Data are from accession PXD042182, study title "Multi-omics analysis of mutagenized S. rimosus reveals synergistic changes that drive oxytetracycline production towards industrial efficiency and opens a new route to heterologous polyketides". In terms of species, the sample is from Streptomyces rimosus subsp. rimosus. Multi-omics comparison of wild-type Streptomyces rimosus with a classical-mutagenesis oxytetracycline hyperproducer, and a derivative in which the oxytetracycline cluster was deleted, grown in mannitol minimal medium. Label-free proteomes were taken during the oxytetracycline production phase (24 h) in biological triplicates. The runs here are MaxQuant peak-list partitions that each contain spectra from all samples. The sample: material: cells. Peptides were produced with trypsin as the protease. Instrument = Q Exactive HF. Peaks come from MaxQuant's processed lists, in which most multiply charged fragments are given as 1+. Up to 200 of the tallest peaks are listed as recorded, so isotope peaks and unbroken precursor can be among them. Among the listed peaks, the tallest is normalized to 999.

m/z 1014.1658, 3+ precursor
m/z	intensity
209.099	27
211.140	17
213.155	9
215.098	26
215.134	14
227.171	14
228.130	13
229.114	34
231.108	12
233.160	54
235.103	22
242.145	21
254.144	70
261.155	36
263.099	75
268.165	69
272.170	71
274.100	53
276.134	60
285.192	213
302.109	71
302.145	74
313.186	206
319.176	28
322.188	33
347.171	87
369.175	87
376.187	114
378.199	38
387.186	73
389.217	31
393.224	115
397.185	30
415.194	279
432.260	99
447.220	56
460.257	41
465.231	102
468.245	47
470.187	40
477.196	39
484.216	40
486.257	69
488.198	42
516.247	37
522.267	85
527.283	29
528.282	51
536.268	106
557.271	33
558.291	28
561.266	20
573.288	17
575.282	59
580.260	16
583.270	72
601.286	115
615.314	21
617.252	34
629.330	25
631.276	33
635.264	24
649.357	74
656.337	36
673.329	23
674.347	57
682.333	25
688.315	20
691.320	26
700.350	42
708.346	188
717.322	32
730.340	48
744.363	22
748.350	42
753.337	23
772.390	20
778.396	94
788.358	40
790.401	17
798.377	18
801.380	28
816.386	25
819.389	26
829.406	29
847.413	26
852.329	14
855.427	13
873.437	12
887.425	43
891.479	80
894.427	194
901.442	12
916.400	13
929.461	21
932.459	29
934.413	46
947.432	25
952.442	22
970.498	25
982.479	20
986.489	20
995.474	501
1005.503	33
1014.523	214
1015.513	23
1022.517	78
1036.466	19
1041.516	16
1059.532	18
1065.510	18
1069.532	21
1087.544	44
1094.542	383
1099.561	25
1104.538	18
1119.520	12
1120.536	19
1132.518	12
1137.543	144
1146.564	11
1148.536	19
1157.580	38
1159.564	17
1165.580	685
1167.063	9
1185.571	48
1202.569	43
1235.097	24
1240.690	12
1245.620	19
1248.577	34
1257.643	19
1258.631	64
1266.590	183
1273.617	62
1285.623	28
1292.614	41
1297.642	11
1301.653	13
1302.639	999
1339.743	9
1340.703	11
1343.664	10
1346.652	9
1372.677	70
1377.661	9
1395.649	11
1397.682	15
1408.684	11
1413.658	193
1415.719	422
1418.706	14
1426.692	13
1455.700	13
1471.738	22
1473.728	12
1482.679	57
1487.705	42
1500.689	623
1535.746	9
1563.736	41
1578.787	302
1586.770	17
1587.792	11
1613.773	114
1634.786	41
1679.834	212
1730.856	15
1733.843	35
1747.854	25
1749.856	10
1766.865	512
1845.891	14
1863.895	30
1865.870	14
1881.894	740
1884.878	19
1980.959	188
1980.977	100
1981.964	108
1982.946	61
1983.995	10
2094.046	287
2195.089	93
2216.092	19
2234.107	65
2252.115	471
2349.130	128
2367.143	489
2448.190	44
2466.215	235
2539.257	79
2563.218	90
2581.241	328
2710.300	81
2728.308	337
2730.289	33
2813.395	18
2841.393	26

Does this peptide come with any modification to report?
Negative.

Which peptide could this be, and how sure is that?
GAALFDVDGTLVDSTYLHAVTWWEAFR, near certain, 99%

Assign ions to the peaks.
| m/z | ion |
|---|---|
| 1302.639 | y10 |
| 1881.894 | y15 |
| 1165.580 | y9 |
| 1766.865 | y14 |
| 995.474 | y7 |
| 2367.143 | y20 |
| 2252.115 | y19 |
| 1415.719 | y11 |
| 1094.542 | y8 |
| 2728.308 | y23 |
| 2581.241 | y22 |
| 1578.787 | y12 |
| 2094.046 | y17 |
| 2466.215 | y21 |
| 285.192 | a4 |
| 1679.834 | y13 |
| 313.186 | b4 |
| 894.427 | y6 |
| 1980.959 | y16 |
| 708.346 | y5 |
| 2349.130 | y20-H2O |
| 393.224 | y3 |
| 376.187 | internal LFD |
| 1981.964 | y16 isotope |
| 432.260 | a5 |
| 2195.089 | y18 |
| 2563.218 | y22-H2O |
| 522.267 | y4 |
| 2710.300 | y23-H2O |
| 387.186 | internal DGTL |
| 2234.107 | y19-H2O |
| 575.282 | b6 |
| 674.347 | b7 |
| 2448.190 | y21-H2O |
| 460.257 | b5 |
| 477.196 | internal FDVD |
| 656.337 | b7-H2O |
| 557.271 | b6-H2O |
| 322.188 | y2 |
| 1863.895 | y15-H2O |
| 1285.623 | y10-NH3 |
| 2841.393 | y24 |
| 691.320 | y5-NH3 |
| 929.461 | b18-H2O++ |
| 982.479 | y16-NH3++ |

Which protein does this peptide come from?
Phosphoglycolate phosphatase (gph1, A0ABY3YVZ8), residues 5 to 31.

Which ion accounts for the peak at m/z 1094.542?
The peak at m/z 1094.542 is y8: the last 8 residues (VTWWEAFR), charge 1+.

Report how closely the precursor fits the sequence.
Theory gives m/z 1014.1662; the error is then -0.4 ppm.

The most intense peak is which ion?
At m/z 1302.639: y10, corresponding to the last 10 residues (HAVTWWEAFR), charge 1+.